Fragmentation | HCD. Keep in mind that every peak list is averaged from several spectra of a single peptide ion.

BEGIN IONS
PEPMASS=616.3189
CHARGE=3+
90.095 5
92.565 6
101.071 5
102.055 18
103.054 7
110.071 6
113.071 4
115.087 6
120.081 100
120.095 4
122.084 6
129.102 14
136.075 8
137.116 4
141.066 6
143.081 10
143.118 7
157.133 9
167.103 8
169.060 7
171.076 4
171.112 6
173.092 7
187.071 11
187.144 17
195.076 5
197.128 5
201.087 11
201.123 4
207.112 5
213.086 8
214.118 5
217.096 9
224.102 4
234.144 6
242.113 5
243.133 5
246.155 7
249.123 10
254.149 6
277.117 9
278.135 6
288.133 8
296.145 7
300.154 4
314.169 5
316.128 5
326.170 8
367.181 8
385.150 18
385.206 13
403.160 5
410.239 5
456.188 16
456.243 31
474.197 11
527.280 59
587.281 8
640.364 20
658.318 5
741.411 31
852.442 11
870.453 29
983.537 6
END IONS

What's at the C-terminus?
Arginine (R).

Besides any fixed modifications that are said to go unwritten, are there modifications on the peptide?
Yes. To be listed: a heavy SILAC label on R18.

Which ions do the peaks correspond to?
y2 at 314.169, y3 at 385.206, y4 at 456.243, y5 at 527.280, y6 at 640.364, y7 at 741.411, y8 at 870.453, y9 at 983.537, b2 at 187.071, y8-H2O at 852.442, b2-H2O at 169.060, b3-H2O at 316.128, b4-H2O at 403.160, b5-H2O at 474.197, b6-H2O at 587.281, b7-H2O at 658.318, a1 at 102.055, int. AA-CO at 115.087, int. AA at 143.081, int. AE-CO at 173.092, int. AE at 201.087, int. AAA at 214.118, int. IE at 243.133, imm F at 120.081

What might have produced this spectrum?
1) EGFSALASTIETLAAAER(+10.01) 0.99

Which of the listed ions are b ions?
b2.

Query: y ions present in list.
y2, y3, y4, y5, y6, y7, y8 and y9.